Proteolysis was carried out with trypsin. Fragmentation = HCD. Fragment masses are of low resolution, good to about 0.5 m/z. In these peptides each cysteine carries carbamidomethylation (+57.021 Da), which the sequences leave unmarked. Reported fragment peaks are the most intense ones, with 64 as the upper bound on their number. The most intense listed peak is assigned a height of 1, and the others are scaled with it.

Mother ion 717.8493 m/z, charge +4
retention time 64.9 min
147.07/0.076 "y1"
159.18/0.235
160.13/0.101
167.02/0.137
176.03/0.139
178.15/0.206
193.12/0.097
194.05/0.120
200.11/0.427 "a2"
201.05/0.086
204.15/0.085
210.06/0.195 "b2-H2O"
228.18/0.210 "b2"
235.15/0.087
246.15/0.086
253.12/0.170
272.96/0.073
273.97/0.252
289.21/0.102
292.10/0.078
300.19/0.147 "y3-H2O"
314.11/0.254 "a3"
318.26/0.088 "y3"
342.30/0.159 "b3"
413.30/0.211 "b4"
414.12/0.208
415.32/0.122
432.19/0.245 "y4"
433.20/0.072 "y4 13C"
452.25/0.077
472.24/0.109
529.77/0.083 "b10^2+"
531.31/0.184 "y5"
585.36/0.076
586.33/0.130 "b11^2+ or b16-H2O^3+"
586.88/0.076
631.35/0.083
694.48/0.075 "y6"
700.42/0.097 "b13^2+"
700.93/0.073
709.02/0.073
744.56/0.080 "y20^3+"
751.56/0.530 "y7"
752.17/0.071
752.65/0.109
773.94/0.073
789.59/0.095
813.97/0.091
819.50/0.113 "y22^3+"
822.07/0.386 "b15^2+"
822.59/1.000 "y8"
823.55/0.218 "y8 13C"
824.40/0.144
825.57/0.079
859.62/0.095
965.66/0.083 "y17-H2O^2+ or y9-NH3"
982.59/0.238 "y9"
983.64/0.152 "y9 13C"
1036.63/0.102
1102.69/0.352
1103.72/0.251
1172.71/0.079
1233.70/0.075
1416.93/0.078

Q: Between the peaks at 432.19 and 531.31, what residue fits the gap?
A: The peaks are 99.12 apart, matching valine (V) with residue mass 99.07.

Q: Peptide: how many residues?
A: Length: 26 residues.

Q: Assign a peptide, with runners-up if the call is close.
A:
* NINAKPGEPHLIDQDMLCAGYVNGNK 99%

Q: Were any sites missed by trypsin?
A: Zero missed sites.

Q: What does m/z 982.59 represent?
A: mz=982.59; ion=y9; description=the last 9 residues (CAGYVNGNK), charge 1+